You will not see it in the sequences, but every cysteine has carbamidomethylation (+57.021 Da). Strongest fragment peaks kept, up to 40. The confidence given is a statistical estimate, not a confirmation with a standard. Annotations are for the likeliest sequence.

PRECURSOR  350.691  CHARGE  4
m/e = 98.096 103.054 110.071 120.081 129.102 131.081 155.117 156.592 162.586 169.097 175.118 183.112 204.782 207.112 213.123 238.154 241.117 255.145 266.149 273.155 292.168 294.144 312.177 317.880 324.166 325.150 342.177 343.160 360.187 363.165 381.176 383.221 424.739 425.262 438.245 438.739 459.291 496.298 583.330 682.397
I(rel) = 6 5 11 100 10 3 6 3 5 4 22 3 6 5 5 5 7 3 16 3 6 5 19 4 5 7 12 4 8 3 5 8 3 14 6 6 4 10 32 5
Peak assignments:
110.071  imm. H
120.081  imm. F
155.117  int T[Dehydrated]V-28
156.592  y2^2
169.097  b2-17
175.118  y1
183.112  int T[Dehydrated]V
255.145  b3-18
273.155  b3
292.168  y5^2
312.177  y2
342.177  b4-18
343.160  b4-17
360.187  b4
363.165  int SFQ
383.221  y7^2
425.262  y3
438.245  y8-18^2
438.739  y8-17^2
496.298  y4
583.330  y5
682.397  y6
Top candidate: KGSSFQT[Dehydrated]VSALHR
Confidence in the match: fairly high, 85%
Modified residues: dehydration on T7; Elemental formula: C61H98N20O18; Calculated monoisotopic mass: 1398.7368 Da; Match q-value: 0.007; Measured neutral mass: 1398.735 Da; Residues whose order the peaks leave open: K1-S3, F5-Q6

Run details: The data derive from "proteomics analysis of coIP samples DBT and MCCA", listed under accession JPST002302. Sample organism: Mus musculus. Experimental condition: genotype: wild type; treatment: anti-MCCA antibody pull-down. Peptides were produced with trypsin as the protease. Acquisition details: instrument Q Exactive, fragmentation HCD.